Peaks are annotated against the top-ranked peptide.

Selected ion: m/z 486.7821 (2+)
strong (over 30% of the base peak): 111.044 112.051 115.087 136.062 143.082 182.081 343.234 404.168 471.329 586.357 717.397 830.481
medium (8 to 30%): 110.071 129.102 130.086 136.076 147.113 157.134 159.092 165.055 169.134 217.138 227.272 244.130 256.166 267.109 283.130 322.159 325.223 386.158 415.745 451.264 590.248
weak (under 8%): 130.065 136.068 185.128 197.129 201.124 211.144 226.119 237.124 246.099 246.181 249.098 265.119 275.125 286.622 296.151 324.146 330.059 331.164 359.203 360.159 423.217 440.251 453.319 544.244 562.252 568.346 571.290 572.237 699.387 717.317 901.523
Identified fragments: 115.087 a2; 129.102 y1-H2O; 130.086 y1-NH3; 143.082 b2; 147.113 y1; 157.134 AL-CO internal; 169.134 PV-CO internal; 185.128 AL internal; 197.129 PV internal; 244.130 DK internal; 246.181 y2; 256.166 b3; 325.223 y3-H2O; 343.234 y3; 359.203 y6^2+; 360.159 LMD internal; 415.745 y7^2+; 440.251 DKPV internal; 451.264 y8^2+; 453.319 y4-H2O; 471.329 y4; 568.346 y5-H2O; 586.357 y5; 699.387 y6-H2O; 717.397 y6; 830.481 y7; 901.523 y8
Best hit: AALMDKPVK [99%]
Molecular formula: C43H77N11O12S | Calculated mass: 971.5474 Da | Error: +2.3 ppm | Share of listed intensity explained: 50% | Backbone bonds with an ion: 8 of 8 | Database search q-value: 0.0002 | Measured neutral mass: 971.550 Da | Order taken from the database: none

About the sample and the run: For digestion, trypsin was used. Fragmentation type: HCD.